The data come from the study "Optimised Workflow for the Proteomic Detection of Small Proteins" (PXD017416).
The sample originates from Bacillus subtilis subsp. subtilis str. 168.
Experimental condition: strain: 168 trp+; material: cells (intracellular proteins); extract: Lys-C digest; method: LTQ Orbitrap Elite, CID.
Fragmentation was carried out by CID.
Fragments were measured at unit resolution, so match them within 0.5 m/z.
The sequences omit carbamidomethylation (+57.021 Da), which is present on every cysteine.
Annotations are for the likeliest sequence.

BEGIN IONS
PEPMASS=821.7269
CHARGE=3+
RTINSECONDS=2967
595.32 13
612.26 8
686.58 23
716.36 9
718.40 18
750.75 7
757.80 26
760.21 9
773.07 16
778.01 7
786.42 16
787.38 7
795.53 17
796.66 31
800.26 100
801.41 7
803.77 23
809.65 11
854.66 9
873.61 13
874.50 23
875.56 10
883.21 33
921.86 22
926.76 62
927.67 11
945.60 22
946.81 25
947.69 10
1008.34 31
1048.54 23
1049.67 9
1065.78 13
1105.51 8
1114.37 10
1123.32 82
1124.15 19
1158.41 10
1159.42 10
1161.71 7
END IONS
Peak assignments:
718.40,y6+
874.50,y8+
945.60,y9+
716.36,y13++
854.66,y15++
883.21,y16++
926.76,y17++
1008.34,y18++
1065.78,y19++
1123.32,y20++
612.26,b5+
760.21,b13++
795.53,b14++
873.61,b16++
1159.42,b21++
750.75,b13-H2O++
786.42,b14-H2O++
773.07,y14++ or y21+++
875.56,y8+ isotope
Potential peptides:
- FADDYSGYIRDSQAGVLDELTK (confidence 99%)
Elemental formula: C108H163N27O39
Precursor error: -0.5 ppm
Share of listed intensity explained: 50%
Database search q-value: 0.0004
Protein match: ESX secretion system protein YueB (yueB, O32101)
Protein positions: 745-766
Observed mass: 2462.159 Da
Order not shown by the fragments: F1-A2, Y8-I9, R10-Q13, G15-V16, L17-T21